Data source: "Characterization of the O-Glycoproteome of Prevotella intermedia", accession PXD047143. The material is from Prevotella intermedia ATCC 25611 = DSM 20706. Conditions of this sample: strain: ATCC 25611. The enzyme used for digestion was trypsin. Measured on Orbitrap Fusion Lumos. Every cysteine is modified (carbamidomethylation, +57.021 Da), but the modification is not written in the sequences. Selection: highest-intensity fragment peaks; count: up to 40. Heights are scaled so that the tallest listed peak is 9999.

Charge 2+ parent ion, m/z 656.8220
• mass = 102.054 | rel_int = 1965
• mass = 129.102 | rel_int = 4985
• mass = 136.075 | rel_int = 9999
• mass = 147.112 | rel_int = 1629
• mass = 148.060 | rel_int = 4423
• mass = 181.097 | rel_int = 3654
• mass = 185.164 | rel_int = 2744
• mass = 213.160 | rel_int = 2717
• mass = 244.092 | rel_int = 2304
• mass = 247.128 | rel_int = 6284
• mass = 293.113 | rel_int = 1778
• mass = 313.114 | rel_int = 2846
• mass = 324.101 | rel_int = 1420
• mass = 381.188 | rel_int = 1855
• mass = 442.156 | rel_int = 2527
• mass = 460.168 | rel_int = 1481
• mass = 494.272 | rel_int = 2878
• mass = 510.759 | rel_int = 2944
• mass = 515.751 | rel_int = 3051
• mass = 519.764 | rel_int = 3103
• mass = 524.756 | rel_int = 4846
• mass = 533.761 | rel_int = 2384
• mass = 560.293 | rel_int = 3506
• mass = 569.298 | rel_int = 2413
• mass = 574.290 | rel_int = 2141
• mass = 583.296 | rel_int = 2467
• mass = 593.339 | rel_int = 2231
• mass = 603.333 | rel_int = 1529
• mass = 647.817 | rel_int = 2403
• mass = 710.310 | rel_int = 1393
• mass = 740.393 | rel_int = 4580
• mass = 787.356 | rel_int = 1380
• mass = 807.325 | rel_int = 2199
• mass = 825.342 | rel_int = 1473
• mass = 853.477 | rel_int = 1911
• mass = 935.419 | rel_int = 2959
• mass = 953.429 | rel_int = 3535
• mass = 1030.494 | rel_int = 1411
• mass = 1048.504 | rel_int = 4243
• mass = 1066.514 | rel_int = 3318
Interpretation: ESNELHDKLVE (confidence 99%)
Elemental formula: C55H89N15O22 | Calculated mass: 1311.6307 Da | Error: -0.9 ppm | Bonds covered: 7 of 10 | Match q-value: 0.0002 | Source protein: 2-amino-3-ketobutyrate coenzyme A ligase (kbl, A0A2G9II59) | Location: 291-301 | Specificity: one end was not made by the enzyme
Annotation: 148.06: y1 | 247.13: y2 | 603.33: y5 | 740.39: y6 | 853.48: y7 | 460.17: b4 | 710.31: b6 | 825.34: b7 | 953.43: b8 | 1066.51: b9 | 533.76: b9(2+) | 583.30: b10(2+) | 313.11: b3-H2O | 442.16: b4-H2O | 807.33: b7-H2O | 935.42: b8-H2O | 1048.50: b9-H2O | 524.76: b9-H2O(2+) | 574.29: b10-H2O(2+) | 102.05: a1 | 647.82: prec-H2O(2+) | 185.16: internal LV-CO | 213.16: internal LV | 244.09: internal NE | 381.19: internal HDK | 494.27: internal LHDK